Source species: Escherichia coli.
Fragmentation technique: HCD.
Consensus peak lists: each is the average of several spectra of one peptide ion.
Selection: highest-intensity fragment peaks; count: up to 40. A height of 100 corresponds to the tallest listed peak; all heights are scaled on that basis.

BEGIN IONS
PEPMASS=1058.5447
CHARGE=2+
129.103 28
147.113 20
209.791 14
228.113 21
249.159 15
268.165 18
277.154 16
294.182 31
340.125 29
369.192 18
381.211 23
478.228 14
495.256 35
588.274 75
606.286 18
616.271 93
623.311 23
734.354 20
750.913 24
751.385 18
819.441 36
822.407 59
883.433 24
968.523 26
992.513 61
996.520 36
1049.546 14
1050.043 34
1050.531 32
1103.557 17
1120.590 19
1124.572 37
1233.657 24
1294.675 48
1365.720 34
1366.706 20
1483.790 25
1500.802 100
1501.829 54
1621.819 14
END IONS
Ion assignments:
129.10  y1-H2O
147.11  y1
249.16  a2
268.17  internal-PK[Acetyl]
277.15  b2
294.18  y2
340.13  internal-SDH
381.21  y3
478.23  y4-NH3
495.26  y4
588.27  a5
606.29  y5-NH3
616.27  b5
623.31  y5
734.35  y6-NH3
750.91  y13 2+
751.39  y6
819.44  y14 2+
822.41  y7
883.43  b7
968.52  a8
992.51  y9
996.52  b8
1049.55  precursor-H2O 2+
1050.04  precursor-NH3 2+
1050.53  precursor-NH3 2+ isotope
1103.56  y10-NH3
1120.59  y10
1124.57  b9
1233.66  y11
1294.68  b11
1365.72  b12
1366.71  b12 isotope
1483.79  y13-NH3
1500.80  y13
1501.83  y13 isotope
1621.82  b14
Rank 1: YLSDHPK[Acetyl]LQGIAQQNSFK
How sure: 0.99
Other contenders: none in contention
Modifications: acetylation on K7; Formula: C95H146N26O29; Explained intensity: 96%; Order not fixed by the main ion series: Y1-L2, S3-D4, P6-K7, G10-I11